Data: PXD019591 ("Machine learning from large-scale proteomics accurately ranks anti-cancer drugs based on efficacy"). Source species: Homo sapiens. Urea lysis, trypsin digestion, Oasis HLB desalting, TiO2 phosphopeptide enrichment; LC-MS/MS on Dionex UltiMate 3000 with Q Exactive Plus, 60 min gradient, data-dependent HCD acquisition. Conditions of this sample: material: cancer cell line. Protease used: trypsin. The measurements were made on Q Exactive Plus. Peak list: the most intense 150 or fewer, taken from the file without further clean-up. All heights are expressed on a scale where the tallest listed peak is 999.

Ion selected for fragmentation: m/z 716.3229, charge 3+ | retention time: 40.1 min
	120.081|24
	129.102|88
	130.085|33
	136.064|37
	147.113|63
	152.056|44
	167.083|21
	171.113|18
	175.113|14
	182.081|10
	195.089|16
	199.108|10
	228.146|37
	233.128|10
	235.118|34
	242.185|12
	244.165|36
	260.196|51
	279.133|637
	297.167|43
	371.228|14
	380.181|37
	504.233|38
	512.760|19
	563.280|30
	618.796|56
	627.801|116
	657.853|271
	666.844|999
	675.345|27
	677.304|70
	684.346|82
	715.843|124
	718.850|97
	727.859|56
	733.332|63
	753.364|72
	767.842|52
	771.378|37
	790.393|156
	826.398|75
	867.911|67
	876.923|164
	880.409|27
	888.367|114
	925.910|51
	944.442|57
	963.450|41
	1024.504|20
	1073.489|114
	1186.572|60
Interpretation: RAS(ph)HNELPHTELSSQTPY (99%)
Calculated monoisotopic mass: 2145.9481 Da
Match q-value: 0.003
Species: Homo sapiens
Precursor neutral mass: 2145.947 Da
Specificity: one end was not made by the enzyme
Stretches of unproven order: R1-A2, H4-L7, P8-L12, S13-Q15
Matched peaks:
171.113  int(TP-CO)
182.081  y1
199.108  int(TP)
228.146  b2
235.118  int(PH)
279.133  y2
297.167  b3-H3PO4
380.181  y3
512.760  b9-H3PO4++
563.280  b10-H3PO4++
627.801  b11-H3PO4++
677.304  b6-H3PO4
684.346  b12-H3PO4++
727.859  b13-H3PO4++
733.332  b12++
767.842  b13-H2O++
771.378  b14-H3PO4++
790.393  b7-H3PO4
867.911  y15-H2O++
876.923  y15++
888.367  b7
925.910  b16-H2O++
1024.504  b9-H3PO4